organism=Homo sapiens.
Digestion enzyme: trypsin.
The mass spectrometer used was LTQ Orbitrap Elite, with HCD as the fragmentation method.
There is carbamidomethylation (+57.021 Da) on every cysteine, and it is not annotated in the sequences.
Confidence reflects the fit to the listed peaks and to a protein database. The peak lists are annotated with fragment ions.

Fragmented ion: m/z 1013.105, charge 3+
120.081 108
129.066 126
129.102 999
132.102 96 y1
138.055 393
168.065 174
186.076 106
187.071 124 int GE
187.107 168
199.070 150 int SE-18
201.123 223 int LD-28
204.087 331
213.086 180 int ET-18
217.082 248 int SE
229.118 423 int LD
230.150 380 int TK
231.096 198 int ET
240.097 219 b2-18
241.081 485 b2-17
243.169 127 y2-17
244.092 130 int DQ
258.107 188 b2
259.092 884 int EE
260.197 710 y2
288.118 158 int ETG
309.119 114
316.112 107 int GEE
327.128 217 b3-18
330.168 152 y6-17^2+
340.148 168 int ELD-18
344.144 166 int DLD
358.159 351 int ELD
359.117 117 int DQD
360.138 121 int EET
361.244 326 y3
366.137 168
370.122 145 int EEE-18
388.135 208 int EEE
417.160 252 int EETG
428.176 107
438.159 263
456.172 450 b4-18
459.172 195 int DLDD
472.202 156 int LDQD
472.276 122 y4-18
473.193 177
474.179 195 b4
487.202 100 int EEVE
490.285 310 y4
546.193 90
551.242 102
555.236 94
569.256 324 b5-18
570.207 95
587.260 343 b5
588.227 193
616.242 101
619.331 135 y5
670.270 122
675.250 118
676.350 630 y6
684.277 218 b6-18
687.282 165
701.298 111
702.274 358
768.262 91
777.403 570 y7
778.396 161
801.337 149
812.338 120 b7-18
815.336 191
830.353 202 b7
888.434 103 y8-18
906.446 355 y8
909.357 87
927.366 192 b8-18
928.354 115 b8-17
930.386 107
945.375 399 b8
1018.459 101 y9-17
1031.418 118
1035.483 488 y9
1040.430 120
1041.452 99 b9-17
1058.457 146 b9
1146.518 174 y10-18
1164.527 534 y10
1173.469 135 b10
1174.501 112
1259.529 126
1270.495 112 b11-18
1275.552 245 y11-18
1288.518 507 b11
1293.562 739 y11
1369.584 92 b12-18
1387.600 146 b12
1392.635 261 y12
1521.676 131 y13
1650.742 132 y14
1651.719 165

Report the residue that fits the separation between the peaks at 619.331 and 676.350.
The two peaks differ by 57.019; this matches glycine (G), residue mass 57.021.

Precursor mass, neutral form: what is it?
Mass (neutral) 3036.293 Da, computed as (m/z − 1.00728) × 3.

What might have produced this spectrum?
EQSELDQDLDDVEEVEEEETGEETKL, probability 99%